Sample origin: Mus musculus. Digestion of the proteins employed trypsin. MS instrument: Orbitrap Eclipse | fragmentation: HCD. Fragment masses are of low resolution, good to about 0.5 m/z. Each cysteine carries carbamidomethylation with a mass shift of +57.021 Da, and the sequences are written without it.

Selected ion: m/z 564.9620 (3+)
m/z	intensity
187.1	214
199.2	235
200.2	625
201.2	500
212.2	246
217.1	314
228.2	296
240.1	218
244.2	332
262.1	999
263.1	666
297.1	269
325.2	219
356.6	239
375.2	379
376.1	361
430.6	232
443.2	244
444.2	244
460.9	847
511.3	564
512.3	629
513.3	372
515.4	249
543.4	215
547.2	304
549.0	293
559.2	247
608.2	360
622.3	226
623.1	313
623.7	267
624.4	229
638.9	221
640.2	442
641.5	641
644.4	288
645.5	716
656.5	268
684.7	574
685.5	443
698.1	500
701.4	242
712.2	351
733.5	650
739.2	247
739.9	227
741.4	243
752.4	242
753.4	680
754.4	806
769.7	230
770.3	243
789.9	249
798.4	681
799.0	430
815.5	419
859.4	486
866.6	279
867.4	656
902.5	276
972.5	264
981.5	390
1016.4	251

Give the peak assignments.
ion	m/z
y15^2+	798.4
y12^2+	684.7
y7	859.4
b10	981.5
b7 or y10^2+	608.2
y6	712.2
y11^2+	656.5
y8	972.5
precursor-18^3+	559.2
b3	212.2
y4-17	443.2
y13^2+	741.4
y14^2+	770.3
b4	325.2
y9^2+	543.4

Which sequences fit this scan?
PGGLGPELLFHDGQQK (prob. 99%)

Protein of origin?
Zinc finger MYM-type protein 3 (Zmym3, Q9JLM4), residues 464 to 479.

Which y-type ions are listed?
y6, y7, y8, y9, y11, y12, y13, y14 and y15.

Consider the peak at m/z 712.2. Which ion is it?
Identity of m/z 712.2: y6 - the last 6 residues (HDGQQK), charge 1+.

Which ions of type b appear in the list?
b3, b4 and b10.